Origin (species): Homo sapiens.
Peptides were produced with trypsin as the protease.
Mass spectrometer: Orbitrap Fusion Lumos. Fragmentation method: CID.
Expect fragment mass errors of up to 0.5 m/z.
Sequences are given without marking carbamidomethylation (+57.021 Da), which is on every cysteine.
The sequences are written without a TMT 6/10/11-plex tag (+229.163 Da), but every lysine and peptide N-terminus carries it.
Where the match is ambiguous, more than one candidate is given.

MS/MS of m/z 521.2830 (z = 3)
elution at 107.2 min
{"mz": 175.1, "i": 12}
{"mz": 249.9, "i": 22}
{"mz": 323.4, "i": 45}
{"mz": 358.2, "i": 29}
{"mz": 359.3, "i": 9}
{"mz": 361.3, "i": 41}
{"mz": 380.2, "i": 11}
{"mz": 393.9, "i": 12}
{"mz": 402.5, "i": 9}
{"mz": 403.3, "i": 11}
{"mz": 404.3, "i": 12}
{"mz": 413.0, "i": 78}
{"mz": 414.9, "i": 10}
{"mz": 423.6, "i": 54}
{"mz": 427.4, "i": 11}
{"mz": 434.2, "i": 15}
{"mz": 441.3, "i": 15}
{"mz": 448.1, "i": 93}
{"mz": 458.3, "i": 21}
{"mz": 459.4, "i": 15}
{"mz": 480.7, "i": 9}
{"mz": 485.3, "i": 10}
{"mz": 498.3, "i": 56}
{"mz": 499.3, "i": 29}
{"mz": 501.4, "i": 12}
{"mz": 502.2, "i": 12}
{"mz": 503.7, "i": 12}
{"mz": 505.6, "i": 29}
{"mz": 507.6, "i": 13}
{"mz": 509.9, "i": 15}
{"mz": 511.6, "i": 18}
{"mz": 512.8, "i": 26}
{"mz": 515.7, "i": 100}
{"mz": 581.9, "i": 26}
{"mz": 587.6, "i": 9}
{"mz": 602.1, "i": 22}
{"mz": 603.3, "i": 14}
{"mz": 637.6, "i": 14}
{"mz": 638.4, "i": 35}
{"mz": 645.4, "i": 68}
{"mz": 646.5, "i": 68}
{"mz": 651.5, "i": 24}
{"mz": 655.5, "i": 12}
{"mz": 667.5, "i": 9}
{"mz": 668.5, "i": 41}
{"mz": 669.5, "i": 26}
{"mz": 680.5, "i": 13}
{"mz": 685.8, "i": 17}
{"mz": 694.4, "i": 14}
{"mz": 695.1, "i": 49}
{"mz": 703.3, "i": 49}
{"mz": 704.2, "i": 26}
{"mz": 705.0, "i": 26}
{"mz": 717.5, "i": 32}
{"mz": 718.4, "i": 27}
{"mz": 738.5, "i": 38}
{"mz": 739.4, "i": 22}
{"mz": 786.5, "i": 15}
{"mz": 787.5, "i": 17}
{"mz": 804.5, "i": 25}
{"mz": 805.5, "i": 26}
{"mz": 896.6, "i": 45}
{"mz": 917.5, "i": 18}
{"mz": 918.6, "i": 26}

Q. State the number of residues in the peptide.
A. Residues: 11.

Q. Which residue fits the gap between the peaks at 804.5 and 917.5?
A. Gap 113.0: leucine or isoleucine (L/I), residue mass 113.1.

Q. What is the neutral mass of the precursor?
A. The m/z less the proton mass (1.00728), all multiplied by 3, is 1560.827 Da.

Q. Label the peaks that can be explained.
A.
m/z 175.1: y1
m/z 249.9: y4²⁺
m/z 323.4: y5²⁺
m/z 358.2: b1
m/z 359.3: b1+i
m/z 361.3: y3
m/z 393.9: b5-H2O²⁺
m/z 423.6: y7²⁺
m/z 427.4: a2
m/z 480.7: y8²⁺
m/z 498.3: y4
m/z 515.7: parent-H2O³⁺
m/z 645.4: y5
m/z 694.4: b10²⁺
m/z 717.5: b4
m/z 786.5: b5-H2O
m/z 804.5: b5
m/z 917.5: b6

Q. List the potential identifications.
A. QPFDSIFHSVR
Reliability: 99%
Next best: nothing close

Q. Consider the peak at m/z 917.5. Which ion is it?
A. The ion b6 accounts for m/z 917.5: the first 6 residues (QPFDSI), charge 1+.